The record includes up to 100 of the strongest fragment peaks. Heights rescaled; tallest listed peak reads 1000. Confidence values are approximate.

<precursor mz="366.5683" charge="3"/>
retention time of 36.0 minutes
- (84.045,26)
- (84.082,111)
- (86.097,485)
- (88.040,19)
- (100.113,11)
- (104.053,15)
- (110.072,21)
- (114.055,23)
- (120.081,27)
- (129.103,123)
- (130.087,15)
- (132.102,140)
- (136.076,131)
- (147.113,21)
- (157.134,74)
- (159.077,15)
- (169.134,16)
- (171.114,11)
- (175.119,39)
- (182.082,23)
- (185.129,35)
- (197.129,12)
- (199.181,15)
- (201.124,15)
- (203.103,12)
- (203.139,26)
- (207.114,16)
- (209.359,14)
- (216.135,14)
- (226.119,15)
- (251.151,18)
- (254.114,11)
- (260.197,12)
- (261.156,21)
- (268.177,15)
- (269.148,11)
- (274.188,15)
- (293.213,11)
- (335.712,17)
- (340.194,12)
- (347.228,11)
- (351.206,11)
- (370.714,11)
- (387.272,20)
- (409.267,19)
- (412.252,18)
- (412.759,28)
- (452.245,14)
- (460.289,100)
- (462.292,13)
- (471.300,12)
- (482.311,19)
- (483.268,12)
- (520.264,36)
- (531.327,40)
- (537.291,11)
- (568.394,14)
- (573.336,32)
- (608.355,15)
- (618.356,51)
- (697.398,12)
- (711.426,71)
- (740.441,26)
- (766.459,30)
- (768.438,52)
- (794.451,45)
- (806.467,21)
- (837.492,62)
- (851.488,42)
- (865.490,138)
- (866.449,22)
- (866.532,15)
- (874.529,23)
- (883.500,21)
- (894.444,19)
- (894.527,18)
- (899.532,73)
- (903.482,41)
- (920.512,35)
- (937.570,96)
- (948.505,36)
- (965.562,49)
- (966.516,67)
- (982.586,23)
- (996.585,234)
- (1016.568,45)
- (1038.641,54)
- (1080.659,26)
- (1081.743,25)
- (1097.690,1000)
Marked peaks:
| m/z | ion |
|---|---|
| 175.119 | y1 +R |
| 274.188 | y2 +V |
| 387.272 | y3 +I |
| 573.336 | y5 +GE |
| 471.300 | y8 2+ +RLV |
| 711.426 | b6 |
| 412.759 | b7 2+ +I |
| 462.292 | b8 2+ +V |
| 409.267 | b3-NH3 |
| 1097.690 | precursor |
| 84.045 | E-H2O immonium |
| 86.097 | L/I immonium |
Match: RRLVGEIVR
Confidence in the match: 0.99
Modified residues: none | Elemental formula: C47H88N18O12 | Monoisotopic mass: 1096.6829 Da | Precursor mass error: +0.1 ppm | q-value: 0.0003 | Observed mass: 1096.683 Da | Residues the ladder does not order: R2-V4, G5-E6

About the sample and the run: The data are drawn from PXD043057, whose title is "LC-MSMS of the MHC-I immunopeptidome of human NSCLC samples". Origin (species): Homo sapiens. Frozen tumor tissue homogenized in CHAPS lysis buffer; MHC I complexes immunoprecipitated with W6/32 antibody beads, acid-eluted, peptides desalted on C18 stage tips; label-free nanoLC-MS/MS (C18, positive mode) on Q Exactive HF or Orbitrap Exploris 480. No protease step here; the peptides were measured undigested.